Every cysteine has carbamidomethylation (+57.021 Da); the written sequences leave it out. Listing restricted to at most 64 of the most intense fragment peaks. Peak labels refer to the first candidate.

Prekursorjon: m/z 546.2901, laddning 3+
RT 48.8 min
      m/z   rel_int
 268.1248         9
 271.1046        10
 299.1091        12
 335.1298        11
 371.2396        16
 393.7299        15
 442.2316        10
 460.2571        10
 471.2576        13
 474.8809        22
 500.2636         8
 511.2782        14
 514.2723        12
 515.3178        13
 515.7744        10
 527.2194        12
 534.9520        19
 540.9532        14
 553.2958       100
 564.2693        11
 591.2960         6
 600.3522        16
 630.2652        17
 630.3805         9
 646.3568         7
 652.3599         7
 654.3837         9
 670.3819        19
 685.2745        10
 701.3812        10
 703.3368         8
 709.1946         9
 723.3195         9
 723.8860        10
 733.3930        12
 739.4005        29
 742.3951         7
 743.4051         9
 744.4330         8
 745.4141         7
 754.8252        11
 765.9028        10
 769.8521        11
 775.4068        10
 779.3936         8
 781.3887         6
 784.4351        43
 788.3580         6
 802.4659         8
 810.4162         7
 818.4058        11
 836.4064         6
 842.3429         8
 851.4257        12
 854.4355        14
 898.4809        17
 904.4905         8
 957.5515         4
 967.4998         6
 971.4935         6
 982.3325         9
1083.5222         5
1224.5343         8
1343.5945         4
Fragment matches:
- 371.24: internal TIR
- 553.30: y5
- 652.36: y6
- 670.38: b6
- 723.89: y13-H2O++
- 739.40: y7
- 784.44: b7
- 836.41: y8-NH3
- 898.48: b8
- 967.50: y9
What it could be:
  ATIRLDNNSVFTGTK | very likely, 90%
Formula: C70H117N21O24 | Theoretical neutral mass: 1635.8580 Da | Matched intensity: 32% | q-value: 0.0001 | Order not fixed by the main ion series: A1-D6, F11-K15

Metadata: The sample material stems from Flavobacterium johnsoniae. Proteins were cut into peptides with trypsin. The measurements were made on timsTOF Pro.